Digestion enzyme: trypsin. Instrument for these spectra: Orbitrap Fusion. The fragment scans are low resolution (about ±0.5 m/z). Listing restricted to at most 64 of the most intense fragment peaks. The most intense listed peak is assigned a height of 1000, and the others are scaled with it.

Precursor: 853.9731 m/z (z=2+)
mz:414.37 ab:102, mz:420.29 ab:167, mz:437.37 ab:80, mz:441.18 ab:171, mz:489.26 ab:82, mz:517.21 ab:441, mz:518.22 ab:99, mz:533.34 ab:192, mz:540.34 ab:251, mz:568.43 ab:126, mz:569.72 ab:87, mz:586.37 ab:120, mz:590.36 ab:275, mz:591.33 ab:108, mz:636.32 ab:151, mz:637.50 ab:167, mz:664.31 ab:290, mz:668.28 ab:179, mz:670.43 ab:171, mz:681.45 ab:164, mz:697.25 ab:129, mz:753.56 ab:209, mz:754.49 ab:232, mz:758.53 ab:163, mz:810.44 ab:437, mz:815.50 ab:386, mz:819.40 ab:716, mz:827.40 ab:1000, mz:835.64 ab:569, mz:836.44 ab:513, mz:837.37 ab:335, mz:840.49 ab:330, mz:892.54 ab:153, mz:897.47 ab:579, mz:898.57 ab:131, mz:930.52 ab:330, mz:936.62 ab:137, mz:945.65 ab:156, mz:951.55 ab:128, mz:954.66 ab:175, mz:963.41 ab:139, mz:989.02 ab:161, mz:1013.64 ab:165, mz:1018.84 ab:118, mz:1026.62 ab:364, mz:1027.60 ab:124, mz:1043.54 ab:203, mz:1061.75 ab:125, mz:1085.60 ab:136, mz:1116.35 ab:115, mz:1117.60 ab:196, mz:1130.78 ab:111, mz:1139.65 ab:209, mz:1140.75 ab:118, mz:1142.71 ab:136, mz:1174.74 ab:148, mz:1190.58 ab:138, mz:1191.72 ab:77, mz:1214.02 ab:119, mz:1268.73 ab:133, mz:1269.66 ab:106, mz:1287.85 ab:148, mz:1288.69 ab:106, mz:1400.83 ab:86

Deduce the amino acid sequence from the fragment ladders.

The precursor at m/z 853.9731, charge 2+, has a neutral mass of 1705.932 Da.

From the C-terminus, the y series, with water plus one proton (19.018) as its origin:
y ion 420.29: +401.27 = a gap (residues unknown)
y ion 533.34: +113.05 = L/I
y ion 590.36: +57.02 = G
y ion 753.56: +163.20 = Y
y ion 840.49: +86.93 = S
y ion 897.47: +56.98 = G
y ion 1026.62: +129.15 = E
y ion 1139.65: +113.03 = L/I
y ion 1268.73: +129.08 = E
Intact peptide (MH+) less the final y ion: 438.21 = a gap (residues unknown)

For the b series, read from the N-terminus and start from a proton (1.007):
b ion 568.43: +567.42 = a gap (residues unknown)
b ion 681.45: +113.02 = L/I
b ion 810.44: +128.99 = E
b ion 954.66: +144.22 = tentatively G + S, order unknown
b ion 1117.60: +162.94 = Y
b ion 1174.74: +57.14 = G
b ion 1287.85: +113.11 = L/I
b ion 1400.83: +112.98 = L/I
Between the last b ion and the whole peptide (MH+ - H2O): 288.10 = tentatively C(+57.02) + K/Q, order unknown

These steps get as far as <438.21>ELEGSYGLL<288.10>, leaving the gaps open. Leu and Ile weigh the same, so both are written L.

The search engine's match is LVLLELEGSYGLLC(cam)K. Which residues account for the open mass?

The gap of 438.21 is LVLL, calculated 438.321.
The gap of 288.10 is C(cam)K, calculated 288.126.
Its calculated mass is 1705.932 Da, and the precursor gives 1705.932.

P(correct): 99%
Assignments:
- 897.47: y8
- 810.44: b7
- 1026.62: y9
- 840.49: y7
- 590.36: y5
- 540.34: a5
- 753.56: y6
- 1139.65: y10
- 1117.60: b10
- 533.34: y4
- 954.66: b9
- 420.29: y3
- 681.45: b6
- 1287.85: b12
- 1174.74: b11
- 936.62: b9-H2O
- 1268.73: y11
- 898.57: y8 iso1
- 568.43: b5
- 1027.60: y9 iso1
- 1140.75: y10 iso1
- 591.33: y5 iso1
- 1269.66: y11 iso1
- 1288.69: b12 iso1
- 1400.83: b13